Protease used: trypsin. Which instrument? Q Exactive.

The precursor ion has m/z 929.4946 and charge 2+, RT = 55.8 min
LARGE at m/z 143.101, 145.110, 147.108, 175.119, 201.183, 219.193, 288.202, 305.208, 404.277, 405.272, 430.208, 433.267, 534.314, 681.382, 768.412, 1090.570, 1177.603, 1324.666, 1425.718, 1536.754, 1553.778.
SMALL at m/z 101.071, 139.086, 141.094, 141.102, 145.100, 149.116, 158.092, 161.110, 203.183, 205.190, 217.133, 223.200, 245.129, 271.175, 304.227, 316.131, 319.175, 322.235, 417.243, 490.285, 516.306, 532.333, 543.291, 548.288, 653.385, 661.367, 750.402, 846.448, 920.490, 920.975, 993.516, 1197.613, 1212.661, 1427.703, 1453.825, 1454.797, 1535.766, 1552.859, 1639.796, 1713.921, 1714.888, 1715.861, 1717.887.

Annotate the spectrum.
ion	m/z
y1	175.12
y2	288.20
y3	417.24
y4	548.29
y5	661.37
y7	846.45
y8	993.52
y9	1090.57
y10	1177.60
y11	1324.67
y12	1425.72
b1	433.27
b2	534.31
b3	681.38
b4	768.41
b8	1197.61
y1-NH3	158.09
y2-NH3	271.18
b2-H2O	516.31
b4-H2O	750.40
b11-NH3	1553.78
a1	405.27
a3	653.39
precursor-H2O 2+	920.49
precursor-NH3 2+	920.98
internal PF-CO	217.13
internal PF	245.13
internal PFGQ	430.21
internal PFGQI	543.29
immonium Q	101.07

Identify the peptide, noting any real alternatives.
(itraq8)-QTFSPFGQIMEIR
Certainty: near certain

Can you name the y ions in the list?
y1, y2, y3, y4, y5, y7, y8, y9, y10, y11 and y12.